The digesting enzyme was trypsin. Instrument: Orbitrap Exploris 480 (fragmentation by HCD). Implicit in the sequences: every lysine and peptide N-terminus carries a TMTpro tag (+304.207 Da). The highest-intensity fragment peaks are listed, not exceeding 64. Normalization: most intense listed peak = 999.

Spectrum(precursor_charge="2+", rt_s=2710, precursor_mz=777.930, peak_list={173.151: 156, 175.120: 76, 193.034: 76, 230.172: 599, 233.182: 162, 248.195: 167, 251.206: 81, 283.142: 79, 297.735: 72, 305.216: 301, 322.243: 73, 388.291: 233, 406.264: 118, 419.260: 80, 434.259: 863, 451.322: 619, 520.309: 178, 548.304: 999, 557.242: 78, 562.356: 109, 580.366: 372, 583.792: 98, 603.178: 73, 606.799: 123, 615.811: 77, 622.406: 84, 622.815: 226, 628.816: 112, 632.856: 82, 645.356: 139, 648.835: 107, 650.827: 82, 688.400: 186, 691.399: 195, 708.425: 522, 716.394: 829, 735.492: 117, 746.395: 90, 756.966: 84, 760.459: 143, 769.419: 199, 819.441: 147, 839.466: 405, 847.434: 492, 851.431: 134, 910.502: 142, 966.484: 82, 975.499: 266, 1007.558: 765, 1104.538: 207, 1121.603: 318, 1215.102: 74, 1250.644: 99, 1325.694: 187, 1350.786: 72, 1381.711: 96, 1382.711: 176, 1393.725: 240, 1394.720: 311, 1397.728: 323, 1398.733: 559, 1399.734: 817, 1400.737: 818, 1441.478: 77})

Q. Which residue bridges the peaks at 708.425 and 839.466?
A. Observed 131.041, residue mass 131.040, matched to methionine (M).

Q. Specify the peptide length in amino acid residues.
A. Residues: 8.

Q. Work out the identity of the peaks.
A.
int(NPA) 283.14
tag ion 305.22
a1 406.26
b1 434.26
y1 451.32
a2 520.31
b2 548.30
int(PAMQE) 557.24
y2-H2O 562.36
y2 580.37
b3 645.36
a4 688.40
y3-NH3 691.40
y3 708.43
b4 716.39
prec-NH3^2 769.42
a5 819.44
y4 839.47
b5 847.43
y5 910.50
b6 975.50
y6 1007.56
b7 1104.54
y7 1121.60

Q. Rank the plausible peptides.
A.
#1 ENPAMQEK, confident, 99%

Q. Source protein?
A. C-Jun-amino-terminal kinase-interacting protein 4 (Spag9, Q58A65), residues 540 to 547.